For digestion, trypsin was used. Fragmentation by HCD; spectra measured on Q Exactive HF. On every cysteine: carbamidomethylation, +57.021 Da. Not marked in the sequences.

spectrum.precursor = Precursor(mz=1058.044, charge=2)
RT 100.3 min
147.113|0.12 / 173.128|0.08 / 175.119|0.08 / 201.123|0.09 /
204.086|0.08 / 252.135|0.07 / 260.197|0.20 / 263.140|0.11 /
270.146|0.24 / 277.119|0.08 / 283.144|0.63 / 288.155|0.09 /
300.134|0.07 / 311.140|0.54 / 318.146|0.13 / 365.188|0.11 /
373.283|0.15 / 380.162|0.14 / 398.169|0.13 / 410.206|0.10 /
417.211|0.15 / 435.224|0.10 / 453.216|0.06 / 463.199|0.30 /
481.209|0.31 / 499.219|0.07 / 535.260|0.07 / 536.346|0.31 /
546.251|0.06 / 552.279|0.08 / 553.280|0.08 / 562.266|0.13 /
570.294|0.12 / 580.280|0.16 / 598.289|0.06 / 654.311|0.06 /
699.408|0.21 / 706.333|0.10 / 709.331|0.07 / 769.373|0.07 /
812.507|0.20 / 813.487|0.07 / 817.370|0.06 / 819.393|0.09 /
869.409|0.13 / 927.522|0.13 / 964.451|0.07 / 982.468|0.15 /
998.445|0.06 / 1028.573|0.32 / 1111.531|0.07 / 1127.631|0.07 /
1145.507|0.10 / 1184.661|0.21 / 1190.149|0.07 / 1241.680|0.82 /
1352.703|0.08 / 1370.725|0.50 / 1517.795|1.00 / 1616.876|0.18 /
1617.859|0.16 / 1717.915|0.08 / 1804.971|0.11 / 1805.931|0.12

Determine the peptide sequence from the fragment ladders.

The precursor appears at m/z 1058.044 with charge 2+; its neutral mass is 2114.073 Da.

y ladder as read from the C-terminus, with water plus a proton (19.018) as the base:
y1 147.113: +128.095 = K
y2 260.197: +113.084 = L/I
y3 373.283: +113.086 = L/I
y4 536.346: +163.063 = Y
y5 699.408: +163.062 = Y
y7 927.522: +228.114 = tentatively D + L/I, or E + V, order unknown
y8 1028.573: +101.051 = T
y9 1127.631: +99.058 = V
y10 1184.661: +57.030 = G
y11 1241.680: +57.019 = G
y12 1370.725: +129.045 = E
y13 1517.795: +147.070 = F
y14 1616.876: +99.081 = V
y15 1717.915: +101.039 = T
Step from the last y ion to MH+: 397.17 = an open gap

b ladder (N-terminus first), start = proton (1.007):
b2 311.140: +310.133 = tentatively F + Y, order unknown
b3 398.169: +87.029 = S
b4 499.219: +101.050 = T
b5 598.289: +99.070 = V

Combined: [gap 310.133]STVFEGGVT[gap 228.114]YYLLK. These steps give only the mass of each gap. L = Leu or Ile.

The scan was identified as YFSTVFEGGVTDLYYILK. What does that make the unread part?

- YF: calculated 310.132, observed 310.133
- DL: calculated 228.111, observed 228.114
Peptide mass: 2114.061 Da (calculated).

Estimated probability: 99%
Peak identities:
* 147.11 = y1
* 173.13 = int(TV-CO)
* 201.12 = int(TV)
* 260.20 = y2
* 270.15 = int(STV-H2O)
* 277.12 = int(FE)
* 283.14 = a2
* 288.16 = int(STV)
* 311.14 = b2
* 373.28 = y3
* 380.16 = b3-H2O
* 398.17 = b3
* 435.22 = int(FSTV)
* 481.21 = b4-H2O
* 499.22 = b4
* 536.35 = y4
* 570.29 = a5
* 580.28 = b5-H2O
* 598.29 = b5
* 699.41 = y5
* 927.52 = y7
* 1028.57 = y8
* 1127.63 = y9
* 1184.66 = y10
* 1241.68 = y11
* 1352.70 = y12-H2O
* 1370.73 = y12
* 1517.80 = y13
* 1616.88 = y14
* 1717.92 = y15